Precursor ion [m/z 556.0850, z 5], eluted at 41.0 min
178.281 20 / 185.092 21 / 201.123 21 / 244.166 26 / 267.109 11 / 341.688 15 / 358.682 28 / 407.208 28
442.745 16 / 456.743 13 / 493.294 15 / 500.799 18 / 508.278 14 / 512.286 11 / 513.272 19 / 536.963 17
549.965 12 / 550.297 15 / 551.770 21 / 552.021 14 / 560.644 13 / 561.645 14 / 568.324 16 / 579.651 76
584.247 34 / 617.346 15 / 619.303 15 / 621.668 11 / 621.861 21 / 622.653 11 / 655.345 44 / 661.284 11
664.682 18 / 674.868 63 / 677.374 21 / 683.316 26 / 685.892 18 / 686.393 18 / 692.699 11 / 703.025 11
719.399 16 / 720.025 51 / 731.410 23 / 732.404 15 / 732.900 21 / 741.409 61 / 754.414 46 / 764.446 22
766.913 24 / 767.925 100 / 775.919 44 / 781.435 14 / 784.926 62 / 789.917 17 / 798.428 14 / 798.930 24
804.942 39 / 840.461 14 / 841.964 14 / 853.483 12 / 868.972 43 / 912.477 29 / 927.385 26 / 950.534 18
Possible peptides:
- EHPGYVEDLGAFIPRMQLHEGRPK 90%
Molecular formula: C124H190N36O35S
Monoisotopic mass: 2775.3915 Da
Mass error: -1.0 ppm
Intensity explained: 29%
Bonds covered: 10 of 23
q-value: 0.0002
Source protein: Chromodomain-helicase-DNA-binding protein 9 (CHD9, Q3L8U1)
Observed mass: 2775.389 Da
Order taken from the database: E1-H2, P3-Y5, E7-D8, P14-R22, P23-K24
Assigned peaks:
y15+++ 579.651
y11++ 674.868
y15++ 868.972
y13++ 804.942
b5 584.247
b6 683.316
y2 244.166
b8 927.385
y12++ 731.410
y13+++ 536.963
y5-H2O 568.324
y16+++ 617.346
y14++ 840.461
y14+++ 560.644
b2 267.109
internal PGYVED 661.284

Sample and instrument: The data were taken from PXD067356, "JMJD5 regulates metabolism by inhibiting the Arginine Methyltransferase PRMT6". Species in the dataset: Homo sapiens and Mus musculus. Peptides were produced with trypsin as the protease. Tandem mass spectra were obtained on Orbitrap Fusion Lumos by means of HCD fragmentation.